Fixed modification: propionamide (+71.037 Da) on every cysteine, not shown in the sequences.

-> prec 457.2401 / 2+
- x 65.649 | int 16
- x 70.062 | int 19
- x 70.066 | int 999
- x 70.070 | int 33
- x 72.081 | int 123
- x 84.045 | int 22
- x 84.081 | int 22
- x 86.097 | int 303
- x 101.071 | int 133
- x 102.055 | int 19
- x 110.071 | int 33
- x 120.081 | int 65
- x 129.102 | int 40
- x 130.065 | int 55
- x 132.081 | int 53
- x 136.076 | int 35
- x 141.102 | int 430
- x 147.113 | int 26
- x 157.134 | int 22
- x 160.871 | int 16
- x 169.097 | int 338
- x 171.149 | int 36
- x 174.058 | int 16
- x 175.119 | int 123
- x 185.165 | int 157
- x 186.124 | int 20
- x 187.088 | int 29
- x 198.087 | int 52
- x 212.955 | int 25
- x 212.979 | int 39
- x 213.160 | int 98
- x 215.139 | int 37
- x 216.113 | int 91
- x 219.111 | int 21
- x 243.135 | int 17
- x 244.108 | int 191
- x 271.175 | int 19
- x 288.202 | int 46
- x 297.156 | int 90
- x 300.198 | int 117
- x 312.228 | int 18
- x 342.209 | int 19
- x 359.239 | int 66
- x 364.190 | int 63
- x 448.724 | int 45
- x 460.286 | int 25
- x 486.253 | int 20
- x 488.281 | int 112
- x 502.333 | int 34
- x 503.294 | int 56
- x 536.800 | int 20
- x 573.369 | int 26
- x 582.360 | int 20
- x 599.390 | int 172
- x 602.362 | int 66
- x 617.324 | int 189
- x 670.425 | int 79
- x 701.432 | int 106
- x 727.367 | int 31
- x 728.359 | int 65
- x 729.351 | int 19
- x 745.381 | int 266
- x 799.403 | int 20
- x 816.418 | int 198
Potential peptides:
- PAQEEALR [99%]
Mods: none
Molecular formula: C38H64N12O14
Mass error: -0.9 ppm
Explained intensity: 62%
Backbone bonds with an ion: 7 of 7
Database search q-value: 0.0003
Source protein: 4-hydroxy-2-oxoglutarate aldolase, mitochondrial (HOGA1, Q0P5I5)
Precursor neutral mass: 912.466 Da
Cleavage: one end was not made by the enzyme
Matched peaks: 70.066 [imm P] | 141.102 [a2] | 169.097 [b2] | 86.097 [imm L/I] | 745.381 [y6] | 816.418 [y7] | 617.324 [y5] | 101.071 [imm Q] | 175.119 [y1] | 488.281 [y4] | 297.156 [b3] | 359.239 [y3] | 728.359 [y6-17] | 364.190 [y6-18^2] | 288.202 [y2] | 448.724 [prec-17^2] | 727.367 [y6-18] | 84.045 [imm E-18] | 271.175 [y2-17] | 102.055 [imm E] | 342.209 [y3-17]

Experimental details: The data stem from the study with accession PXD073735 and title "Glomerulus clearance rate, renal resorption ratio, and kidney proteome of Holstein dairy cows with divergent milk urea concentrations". Sample source (organism): Bos taurus. Recorded for this sample: strain: German Holstein; material: kidney cortex and medulla; medium: total mixed ration, 15% crude protein. The peptides result from digestion with trypsin. These spectra were measured on Q Exactive HF.